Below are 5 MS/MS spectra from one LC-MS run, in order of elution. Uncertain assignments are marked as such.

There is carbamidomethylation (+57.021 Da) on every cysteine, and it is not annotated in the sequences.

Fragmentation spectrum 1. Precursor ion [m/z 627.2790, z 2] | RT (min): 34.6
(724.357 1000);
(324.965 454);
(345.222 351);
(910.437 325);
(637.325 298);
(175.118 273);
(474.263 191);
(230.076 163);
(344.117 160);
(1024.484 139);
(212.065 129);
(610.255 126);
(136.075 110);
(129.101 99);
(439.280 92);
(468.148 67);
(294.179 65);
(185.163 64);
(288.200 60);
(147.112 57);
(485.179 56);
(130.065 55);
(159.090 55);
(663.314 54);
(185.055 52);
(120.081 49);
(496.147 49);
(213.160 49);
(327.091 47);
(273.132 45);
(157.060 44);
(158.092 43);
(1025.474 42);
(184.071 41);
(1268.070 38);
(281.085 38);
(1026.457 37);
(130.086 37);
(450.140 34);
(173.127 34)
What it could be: {"N[+0.9840]NNWSYEGLR": 0.55, "NN[+0.9840]NWSYEGLR": 0.40}
From protein: Fasciculation and elongation protein zeta-1 (FEZ1, Q99689)
Interpreted peaks for the first candidate: {"175.118": "y1", "288.200": "y2", "345.222": "y3", "474.263": "y4", "637.325": "y5", "724.357": "y6", "910.437": "y7", "1024.484": "y8", "230.076": "b2", "344.117": "b3", "158.092": "y1-NH3", "212.065": "b2-H2O", "327.091": "b3-NH3", "136.075": "Y immonium", "159.090": "W immonium"}

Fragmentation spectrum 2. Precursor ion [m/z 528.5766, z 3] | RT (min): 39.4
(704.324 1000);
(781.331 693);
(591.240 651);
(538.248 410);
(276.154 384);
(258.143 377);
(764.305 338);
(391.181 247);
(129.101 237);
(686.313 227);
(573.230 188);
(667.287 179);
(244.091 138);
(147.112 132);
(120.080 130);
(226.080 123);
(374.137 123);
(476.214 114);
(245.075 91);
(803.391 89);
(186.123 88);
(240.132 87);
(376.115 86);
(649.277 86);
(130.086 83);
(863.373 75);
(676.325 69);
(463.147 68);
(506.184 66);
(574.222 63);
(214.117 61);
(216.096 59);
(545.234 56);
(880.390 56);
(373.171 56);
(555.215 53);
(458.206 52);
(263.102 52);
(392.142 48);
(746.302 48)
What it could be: {"KSMEDLVNEFDEK": 0.99}
PTMs: none; Share of listed intensity explained: 93%; From protein: Fasciculation and elongation protein zeta-1 (FEZ1, Q99689)
Interpreted peaks: {"147.112": "y1", "276.154": "y2", "391.181": "y3", "538.248": "y4", "667.287": "y5", "781.331": "y6", "476.214": "b4", "591.240": "b5", "704.324": "b6", "803.391": "b7", "129.101": "y1-H2O", "130.086": "y1-NH3", "258.143": "y2-H2O", "373.171": "y3-H2O", "649.277": "y5-H2O", "764.305": "y6-NH3", "863.373": "y7-NH3", "458.206": "b4-H2O", "573.230": "b5-H2O", "686.313": "b6-H2O", "676.325": "a6", "186.123": "int VN-CO", "214.117": "int VN", "216.096": "int NE-CO", "226.080": "int NE-H2O", "244.091": "int NE", "245.075": "int ED", "263.102": "int FD", "376.115": "int MED", "392.142": "int EFD", "463.147": "int SMED", "506.184": "int NEFD", "120.080": "F immonium"}

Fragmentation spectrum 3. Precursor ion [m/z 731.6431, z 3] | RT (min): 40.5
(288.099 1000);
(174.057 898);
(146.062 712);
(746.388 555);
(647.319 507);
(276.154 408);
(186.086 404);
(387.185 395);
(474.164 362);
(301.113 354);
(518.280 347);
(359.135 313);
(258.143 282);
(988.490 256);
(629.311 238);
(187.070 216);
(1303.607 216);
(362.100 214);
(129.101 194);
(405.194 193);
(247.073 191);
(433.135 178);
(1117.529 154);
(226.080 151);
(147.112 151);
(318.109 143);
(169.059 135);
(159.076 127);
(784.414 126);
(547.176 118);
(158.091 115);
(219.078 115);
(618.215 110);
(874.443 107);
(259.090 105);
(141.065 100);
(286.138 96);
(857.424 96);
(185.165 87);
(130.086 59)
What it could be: {"[+42.0106]-MNADMDAVDAENQVELEEK": 0.99}
PTMs: acetylation on the N-terminus; Share of listed intensity explained: 92%; From protein: Short coiled-coil protein (SCOC, Q9UIL1)
Interpreted peaks: {"147.112": "y1", "276.154": "y2", "405.194": "y3", "518.280": "y4", "647.319": "y5", "746.388": "y6", "874.443": "y7", "988.490": "y8", "1117.529": "y9", "1303.607": "y11", "174.057": "b1", "288.099": "b2", "359.135": "b3", "474.164": "b4", "129.101": "y1-H2O", "130.086": "y1-NH3", "258.143": "y2-H2O", "387.185": "y3-H2O", "629.311": "y5-H2O", "857.424": "y7-NH3", "146.062": "a1", "158.091": "int NA-CO", "159.076": "int AD-CO", "186.086": "int NA", "187.070": "int AD", "219.078": "int DM-CO", "247.073": "int DM", "259.090": "int EE", "286.138": "int DAV", "301.113": "int NAD", "318.109": "int ADM", "362.100": "int DMD", "433.135": "int ADMD"}

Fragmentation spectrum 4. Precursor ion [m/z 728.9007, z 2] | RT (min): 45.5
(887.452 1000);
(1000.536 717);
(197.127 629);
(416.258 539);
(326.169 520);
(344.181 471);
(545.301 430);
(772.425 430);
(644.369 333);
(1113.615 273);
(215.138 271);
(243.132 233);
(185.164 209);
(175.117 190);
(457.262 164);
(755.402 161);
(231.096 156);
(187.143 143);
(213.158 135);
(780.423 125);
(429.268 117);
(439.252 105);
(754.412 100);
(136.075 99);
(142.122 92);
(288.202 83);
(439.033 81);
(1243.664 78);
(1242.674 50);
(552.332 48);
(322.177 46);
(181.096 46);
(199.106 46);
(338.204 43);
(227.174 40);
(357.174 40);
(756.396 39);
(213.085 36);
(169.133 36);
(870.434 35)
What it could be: {"LTELLDQVEGAIR": 0.99}
PTMs: none; Share of listed intensity explained: 87%; From protein: Fasciculation and elongation protein zeta-1 (FEZ1, Q99689)
Interpreted peaks: {"175.117": "y1", "288.202": "y2", "416.258": "y4", "545.301": "y5", "644.369": "y6", "772.425": "y7", "887.452": "y8", "1000.536": "y9", "1113.615": "y10", "215.138": "b2", "344.181": "b3", "457.262": "b4", "754.412": "y7-H2O", "755.402": "y7-NH3", "870.434": "y8-NH3", "197.127": "b2-H2O", "326.169": "b3-H2O", "439.252": "b4-H2O", "552.332": "b5-H2O", "187.143": "a2", "429.268": "a4", "213.085": "int TE-H2O", "227.174": "int LL", "231.096": "int TE", "243.132": "int EL", "357.174": "int LDQ"}

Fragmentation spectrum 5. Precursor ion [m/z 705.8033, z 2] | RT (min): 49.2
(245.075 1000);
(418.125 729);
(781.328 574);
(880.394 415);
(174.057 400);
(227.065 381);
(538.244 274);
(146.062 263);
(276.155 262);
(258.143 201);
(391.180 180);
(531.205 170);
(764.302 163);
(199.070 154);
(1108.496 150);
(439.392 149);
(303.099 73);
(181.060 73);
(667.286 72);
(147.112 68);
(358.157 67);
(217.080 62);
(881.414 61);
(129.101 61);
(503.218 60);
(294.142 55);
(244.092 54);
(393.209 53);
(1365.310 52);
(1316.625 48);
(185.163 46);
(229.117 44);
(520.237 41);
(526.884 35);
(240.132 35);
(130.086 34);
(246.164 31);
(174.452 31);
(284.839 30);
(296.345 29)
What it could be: {"[+42.0106]-MEDLVNEFDEK": 0.99}
PTMs: acetylation on the N-terminus; Share of listed intensity explained: 86%; From protein: Fasciculation and elongation protein zeta-1 (FEZ1, Q99689)
Interpreted peaks: {"147.112": "y1", "276.155": "y2", "391.180": "y3", "538.244": "y4", "667.286": "y5", "781.328": "y6", "880.394": "y7", "1108.496": "y9", "174.057": "b1", "303.099": "b2", "418.125": "b3", "531.205": "b4", "129.101": "y1-H2O", "130.086": "y1-NH3", "258.143": "y2-H2O", "520.237": "y4-H2O", "764.302": "y6-NH3", "146.062": "a1", "217.080": "int ED-CO", "227.065": "int ED-H2O", "229.117": "int DL", "244.092": "int NE", "245.075": "int ED", "358.157": "int EDL"}

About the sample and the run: Derived from Homo sapiens. Fragmentation used: HCD.